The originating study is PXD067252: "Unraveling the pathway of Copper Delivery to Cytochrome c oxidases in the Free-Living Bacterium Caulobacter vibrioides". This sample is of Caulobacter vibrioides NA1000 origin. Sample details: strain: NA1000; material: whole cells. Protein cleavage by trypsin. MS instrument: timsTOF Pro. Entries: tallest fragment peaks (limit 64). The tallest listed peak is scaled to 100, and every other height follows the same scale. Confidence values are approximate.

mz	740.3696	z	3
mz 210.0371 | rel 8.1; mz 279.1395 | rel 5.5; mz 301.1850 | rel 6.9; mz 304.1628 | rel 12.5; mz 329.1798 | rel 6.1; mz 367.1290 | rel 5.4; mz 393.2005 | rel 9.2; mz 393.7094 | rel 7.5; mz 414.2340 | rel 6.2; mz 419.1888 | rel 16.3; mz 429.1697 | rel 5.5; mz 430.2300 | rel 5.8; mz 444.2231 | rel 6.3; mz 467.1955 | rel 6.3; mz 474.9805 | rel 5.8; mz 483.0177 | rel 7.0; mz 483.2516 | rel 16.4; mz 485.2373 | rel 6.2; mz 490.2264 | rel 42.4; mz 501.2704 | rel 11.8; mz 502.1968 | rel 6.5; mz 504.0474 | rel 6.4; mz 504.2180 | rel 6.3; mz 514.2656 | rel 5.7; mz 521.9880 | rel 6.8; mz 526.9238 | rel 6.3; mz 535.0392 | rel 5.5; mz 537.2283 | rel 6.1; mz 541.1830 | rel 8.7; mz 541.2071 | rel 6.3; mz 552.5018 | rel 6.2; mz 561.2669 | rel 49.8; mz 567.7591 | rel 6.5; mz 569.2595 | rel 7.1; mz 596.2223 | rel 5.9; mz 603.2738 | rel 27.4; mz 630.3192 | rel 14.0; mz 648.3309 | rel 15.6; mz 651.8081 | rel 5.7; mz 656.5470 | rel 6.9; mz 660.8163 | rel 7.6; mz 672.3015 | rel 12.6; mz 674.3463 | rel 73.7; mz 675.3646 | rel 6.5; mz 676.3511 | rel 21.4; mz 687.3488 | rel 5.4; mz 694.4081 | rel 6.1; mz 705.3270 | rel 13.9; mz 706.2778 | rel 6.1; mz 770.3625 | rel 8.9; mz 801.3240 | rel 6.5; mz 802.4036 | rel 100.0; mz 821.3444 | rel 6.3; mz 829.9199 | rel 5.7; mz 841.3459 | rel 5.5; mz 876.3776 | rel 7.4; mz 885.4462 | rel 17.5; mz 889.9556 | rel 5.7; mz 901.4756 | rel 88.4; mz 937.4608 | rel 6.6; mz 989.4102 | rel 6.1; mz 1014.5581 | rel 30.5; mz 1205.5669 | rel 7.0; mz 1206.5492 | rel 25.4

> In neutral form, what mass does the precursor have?
In daltons, 2218.087, from (m/z − 1.00728) × 3.

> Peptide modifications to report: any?
No, nothing to report.

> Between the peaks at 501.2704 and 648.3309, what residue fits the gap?
The residue matching the gap of 147.0605 is phenylalanine (F), residue mass 147.0684.

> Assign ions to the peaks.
{"y7": 802.4036, "y8": 901.4756, "y6": 674.3463, "y5": 561.2669, "y4": 490.2264, "y9": 1014.5581, "b5-H2O": 483.2516, "y3": 419.1888, "b6": 648.3309, "b6-H2O": 630.3192, "y2": 304.1628, "b5": 501.2704, "y7-NH3²⁺": 393.2005, "b12": 1205.5669, "a3": 301.1850, "y18-NH3²⁺": 937.4608, "b3": 329.1798, "b4": 430.2300, "b7-H2O": 687.3488}

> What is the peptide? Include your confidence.
TVQTAFGEADNALVQLAADER (firm, 99%)